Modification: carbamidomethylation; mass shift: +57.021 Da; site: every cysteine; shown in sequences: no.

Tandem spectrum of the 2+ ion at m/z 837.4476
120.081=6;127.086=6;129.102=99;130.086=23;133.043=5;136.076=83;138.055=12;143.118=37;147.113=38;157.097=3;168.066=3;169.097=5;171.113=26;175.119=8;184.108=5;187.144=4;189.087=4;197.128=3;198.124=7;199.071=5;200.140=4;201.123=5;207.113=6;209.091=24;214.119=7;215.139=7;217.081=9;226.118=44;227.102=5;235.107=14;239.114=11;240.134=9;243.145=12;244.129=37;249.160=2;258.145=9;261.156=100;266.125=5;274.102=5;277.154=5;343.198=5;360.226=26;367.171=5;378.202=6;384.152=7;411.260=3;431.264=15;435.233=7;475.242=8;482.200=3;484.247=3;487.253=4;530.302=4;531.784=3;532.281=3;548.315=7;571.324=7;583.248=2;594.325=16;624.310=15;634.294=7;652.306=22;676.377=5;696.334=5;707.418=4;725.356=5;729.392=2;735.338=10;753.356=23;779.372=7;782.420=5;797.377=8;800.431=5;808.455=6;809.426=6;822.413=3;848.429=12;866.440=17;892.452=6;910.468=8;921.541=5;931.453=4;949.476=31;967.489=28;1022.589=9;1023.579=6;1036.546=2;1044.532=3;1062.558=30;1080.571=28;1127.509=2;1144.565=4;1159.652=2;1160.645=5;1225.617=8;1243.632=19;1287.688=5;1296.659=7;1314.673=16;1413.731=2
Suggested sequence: GLSEGAHTLTIYAVNK
P(correct): 0.99
Other contenders: none
Mods: none
Precursor error: +1.3 ppm
Explained intensity: 79%
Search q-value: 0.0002
Organism: Treponema denticola
Observed mass: 1672.881 Da
Annotated peaks:
  129.102 y1-18
  130.086 y1-17
  136.076 imm(Y)
  143.118 a2
  147.113 y1
  171.113 b2
  187.144 int TL-28
  189.087 int SE-28
  197.128 int TL-18
  199.071 int SE-18
  201.123 int LS
  207.113 int YA-28
  214.119 int VN
  215.139 int TL
  217.081 int SE
  235.107 int YA
  239.114 int HT
  240.134 b3-18
  243.145 y2-18
  244.129 y2-17
  249.160 int IY-28
  258.145 b3
  261.156 y2
  266.125 int GAH
  274.102 int SEG
  277.154 int IY
  343.198 y3-17
  360.226 y3
  367.171 int GAHT
  378.202 int TIY
  431.264 y4
  475.242 b10-18^2
  484.247 b10^2
  531.784 b11-18^2
  532.281 b11-18^2 iso1
  571.324 y10-18^2
  594.325 y5
  624.310 a7
  634.294 b7-18
  652.306 b7
  707.418 y6
  725.356 a8
  735.338 b8-18
  753.356 b8
  800.431 y15-17^2
  808.455 y7
  848.429 b9-18
  866.440 b9
  921.541 y8
  949.476 b10-18
  967.489 b10
  1022.589 y9
  1062.558 b11-18
  1080.571 b11
  1159.652 y10
  1225.617 b12-18
  1243.632 b12
  1296.659 b13-18
  1314.673 b13
  1413.731 b14

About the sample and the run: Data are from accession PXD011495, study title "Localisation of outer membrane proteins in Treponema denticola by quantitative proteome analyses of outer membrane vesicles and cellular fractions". Taxon: Treponema denticola ATCC 35405. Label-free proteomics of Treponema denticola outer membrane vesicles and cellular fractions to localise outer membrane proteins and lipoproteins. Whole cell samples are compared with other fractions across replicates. Conditions of this sample: strain: ATCC 35405. Digestion protease: trypsin. Spectrometer: Q Exactive.